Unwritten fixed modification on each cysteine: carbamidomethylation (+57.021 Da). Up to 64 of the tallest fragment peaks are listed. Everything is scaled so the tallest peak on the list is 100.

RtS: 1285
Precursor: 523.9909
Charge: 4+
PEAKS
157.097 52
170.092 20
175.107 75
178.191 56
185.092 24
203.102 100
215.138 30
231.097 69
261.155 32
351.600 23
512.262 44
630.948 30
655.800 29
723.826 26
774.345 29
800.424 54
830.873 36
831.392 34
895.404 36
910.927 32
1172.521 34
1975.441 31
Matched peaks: 261.155 y2 +NK; 512.262 y4 +NH; 1172.521 y10; 723.826 y12++ +HH; 774.345 y13++ +T; 830.873 y14++ +I; 895.404 y15++ +E; 630.948 y16+++ +T; 203.102 b2 +TT; 185.092 b2-H2O; 175.107 a2; 215.138 int. IT; 231.097 int. TE
Proposed peptides:
1) TTTEITHHGTCQDVNHNK - 90%
PTMs: only the fixed ones
Molecular formula: C84H133N29O32S
Precursor error: -2.3 ppm
Explained intensity: 63%
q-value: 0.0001
Protein match: Desmoplakin (DSP, P15924)
Position in protein: 636-653
Taxon: Homo sapiens
Neutral mass: 2091.934 Da
Termini: one end was not made by the enzyme
Residues the ladder does not order: G9-V14, N15-H16, N17-K18

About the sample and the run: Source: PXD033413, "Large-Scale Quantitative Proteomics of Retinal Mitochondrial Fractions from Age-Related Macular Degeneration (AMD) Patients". The origin of the sample is Homo sapiens. Label-free quantitative proteomics of organelle (mitochondria)-enriched fractions of retinal pigment epithelium from human donor eyes, comparing donors without AMD (Minnesota Grading System stage 1) with donors with early AMD (stage 2). The aim is to find dysregulation of the RPE mitochondrial proteome during the transition from healthy aging to early AMD. The sample: material: retinal pigment epithelium, organelle-enriched fraction; clinical group: early AMD (Minnesota Grading System stage 2). Proteins were digested with trypsin. Spectra were acquired on Orbitrap Fusion Lumos.